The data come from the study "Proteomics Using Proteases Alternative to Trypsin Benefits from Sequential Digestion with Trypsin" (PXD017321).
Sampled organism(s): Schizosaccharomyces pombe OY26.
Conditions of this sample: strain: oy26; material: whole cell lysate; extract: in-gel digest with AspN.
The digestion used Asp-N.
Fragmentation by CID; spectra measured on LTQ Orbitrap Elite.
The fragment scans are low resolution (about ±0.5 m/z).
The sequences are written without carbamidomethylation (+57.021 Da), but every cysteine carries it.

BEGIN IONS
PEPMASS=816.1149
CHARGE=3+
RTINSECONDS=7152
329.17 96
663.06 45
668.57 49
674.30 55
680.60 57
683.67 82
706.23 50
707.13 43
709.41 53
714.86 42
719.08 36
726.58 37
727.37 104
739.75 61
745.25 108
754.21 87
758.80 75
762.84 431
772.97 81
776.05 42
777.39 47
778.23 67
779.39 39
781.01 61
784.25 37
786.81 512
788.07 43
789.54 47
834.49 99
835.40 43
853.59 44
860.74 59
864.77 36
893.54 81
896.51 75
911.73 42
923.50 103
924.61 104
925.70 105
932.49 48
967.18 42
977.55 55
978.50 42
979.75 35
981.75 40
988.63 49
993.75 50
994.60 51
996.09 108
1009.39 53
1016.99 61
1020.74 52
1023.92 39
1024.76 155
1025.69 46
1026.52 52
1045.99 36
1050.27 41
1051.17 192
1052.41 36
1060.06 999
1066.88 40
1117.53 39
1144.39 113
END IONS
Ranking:
- DLKELLLNIGSGAGAAPVAGGAAAPAAA, good, 90%
Mods: none | Molecular formula: C107H180N30O35 | Monoisotopic mass: 2445.3227 Da | Error: +0.1 ppm | Bonds covered: 6 of 27 | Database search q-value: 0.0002 | Protein: Large ribosomal subunit protein P1A (rpp101, P17476) | Neutral mass: 2445.323 Da | Stretches of unproven order: D1-A15, P17-V18, A19-G20, G21-A22, P25-A28
Explained peaks: 329.17 [y4]; 727.37 [y10]; 923.50 [y12]; 994.60 [y13]; 762.84 [b16(2+)]; 924.61 [b20(2+)]; 988.63 [b22(2+)]; 1060.06 [b24(2+)]